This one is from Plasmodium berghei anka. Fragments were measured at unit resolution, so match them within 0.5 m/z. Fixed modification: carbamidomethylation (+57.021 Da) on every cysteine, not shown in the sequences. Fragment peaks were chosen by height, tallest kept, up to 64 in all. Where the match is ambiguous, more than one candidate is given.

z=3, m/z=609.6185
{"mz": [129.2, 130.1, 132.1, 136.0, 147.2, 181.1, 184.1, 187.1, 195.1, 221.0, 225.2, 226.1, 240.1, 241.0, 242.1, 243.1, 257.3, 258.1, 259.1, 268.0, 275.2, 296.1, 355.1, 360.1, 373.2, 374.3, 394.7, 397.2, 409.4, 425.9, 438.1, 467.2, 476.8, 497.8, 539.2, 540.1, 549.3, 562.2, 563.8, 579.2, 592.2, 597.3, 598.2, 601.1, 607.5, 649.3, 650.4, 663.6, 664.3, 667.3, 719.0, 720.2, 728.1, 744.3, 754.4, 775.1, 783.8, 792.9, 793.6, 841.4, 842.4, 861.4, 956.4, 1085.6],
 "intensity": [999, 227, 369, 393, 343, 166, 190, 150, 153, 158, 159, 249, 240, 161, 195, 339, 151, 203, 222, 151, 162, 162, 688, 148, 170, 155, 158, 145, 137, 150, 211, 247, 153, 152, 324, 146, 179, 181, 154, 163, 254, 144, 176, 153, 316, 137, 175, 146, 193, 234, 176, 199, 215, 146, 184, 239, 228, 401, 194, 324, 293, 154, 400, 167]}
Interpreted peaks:
129.2 → y1-H2O
136.0 → Y immonium
147.2 → y1
243.1 → b2
258.1 → y2-NH3
275.2 → y2
355.1 → b3-NH3
438.1 → y3
539.2 → y4
540.1 → y4 isotope
597.3 → b5-NH3
607.5 → y10²⁺
649.3 → y5-H2O
664.3 → y11²⁺
667.3 → y5
754.4 → y6
792.9 → y13²⁺
841.4 → y7
956.4 → y8
Best match: NQEEIKEN[Deamidated]SSQTYQK
P(correct): 99%
Molecular formula: C75H119N21O32; Calculated monoisotopic mass: 1825.8330 Da; Error: +0.4 ppm; Explained intensity: 43%; Backbone bonds with an ion: 11 of 14; Residues the ladder does not order: N1-Q2, K6-E7